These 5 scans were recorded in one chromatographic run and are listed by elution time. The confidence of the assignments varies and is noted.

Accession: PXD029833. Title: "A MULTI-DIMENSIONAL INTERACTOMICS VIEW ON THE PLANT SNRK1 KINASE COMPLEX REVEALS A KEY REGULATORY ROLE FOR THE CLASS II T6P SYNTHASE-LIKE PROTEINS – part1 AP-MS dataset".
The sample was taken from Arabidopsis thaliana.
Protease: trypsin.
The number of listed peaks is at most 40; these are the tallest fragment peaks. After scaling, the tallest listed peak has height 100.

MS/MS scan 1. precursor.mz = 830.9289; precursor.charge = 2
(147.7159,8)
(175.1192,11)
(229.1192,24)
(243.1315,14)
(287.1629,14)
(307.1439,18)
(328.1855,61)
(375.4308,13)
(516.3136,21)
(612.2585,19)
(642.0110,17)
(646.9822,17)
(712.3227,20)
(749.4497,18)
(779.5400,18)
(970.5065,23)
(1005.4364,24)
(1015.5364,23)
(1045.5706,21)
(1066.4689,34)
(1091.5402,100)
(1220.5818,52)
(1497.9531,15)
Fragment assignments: nothing assigned
First choice: unassigned

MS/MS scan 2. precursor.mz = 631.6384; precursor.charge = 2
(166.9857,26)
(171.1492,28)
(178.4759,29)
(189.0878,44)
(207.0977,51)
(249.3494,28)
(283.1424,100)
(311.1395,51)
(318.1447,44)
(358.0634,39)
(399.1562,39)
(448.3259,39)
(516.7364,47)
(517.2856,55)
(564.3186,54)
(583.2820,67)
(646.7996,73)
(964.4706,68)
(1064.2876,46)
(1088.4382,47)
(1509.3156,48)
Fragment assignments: nothing assigned
First choice: unassigned

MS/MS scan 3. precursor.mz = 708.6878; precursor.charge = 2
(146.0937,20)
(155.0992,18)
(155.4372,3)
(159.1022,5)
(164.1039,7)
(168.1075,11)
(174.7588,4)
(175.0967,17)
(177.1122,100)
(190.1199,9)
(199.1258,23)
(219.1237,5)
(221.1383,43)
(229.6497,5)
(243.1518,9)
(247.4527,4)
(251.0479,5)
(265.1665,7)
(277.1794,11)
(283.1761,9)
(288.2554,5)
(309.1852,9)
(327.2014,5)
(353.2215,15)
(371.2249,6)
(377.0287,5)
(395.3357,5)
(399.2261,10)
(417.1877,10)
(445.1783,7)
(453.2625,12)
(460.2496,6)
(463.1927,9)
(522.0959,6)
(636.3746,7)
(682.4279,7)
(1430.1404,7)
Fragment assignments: nothing assigned
First choice: no reliable match

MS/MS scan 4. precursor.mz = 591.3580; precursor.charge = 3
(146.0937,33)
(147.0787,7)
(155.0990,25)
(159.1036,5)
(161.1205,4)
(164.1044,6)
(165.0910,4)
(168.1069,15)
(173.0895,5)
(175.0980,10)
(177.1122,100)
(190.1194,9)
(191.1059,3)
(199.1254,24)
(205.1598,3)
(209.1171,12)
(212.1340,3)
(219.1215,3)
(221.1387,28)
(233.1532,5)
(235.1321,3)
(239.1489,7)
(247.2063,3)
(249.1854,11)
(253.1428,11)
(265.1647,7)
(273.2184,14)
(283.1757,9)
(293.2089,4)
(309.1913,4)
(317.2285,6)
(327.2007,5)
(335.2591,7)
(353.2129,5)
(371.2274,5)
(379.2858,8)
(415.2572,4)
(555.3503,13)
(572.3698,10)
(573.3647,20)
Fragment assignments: nothing assigned
First choice: unknown

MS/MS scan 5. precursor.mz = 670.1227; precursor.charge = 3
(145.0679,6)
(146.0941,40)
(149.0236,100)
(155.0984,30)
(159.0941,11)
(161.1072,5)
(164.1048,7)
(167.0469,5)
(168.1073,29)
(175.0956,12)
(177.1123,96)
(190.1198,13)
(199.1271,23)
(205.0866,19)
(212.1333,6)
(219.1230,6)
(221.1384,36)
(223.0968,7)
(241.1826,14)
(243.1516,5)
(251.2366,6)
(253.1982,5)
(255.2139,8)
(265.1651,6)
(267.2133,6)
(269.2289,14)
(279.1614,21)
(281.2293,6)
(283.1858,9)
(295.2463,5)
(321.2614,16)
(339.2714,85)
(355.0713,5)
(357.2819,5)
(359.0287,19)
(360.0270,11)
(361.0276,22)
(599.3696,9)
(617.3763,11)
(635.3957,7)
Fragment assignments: nothing assigned
First choice: unknown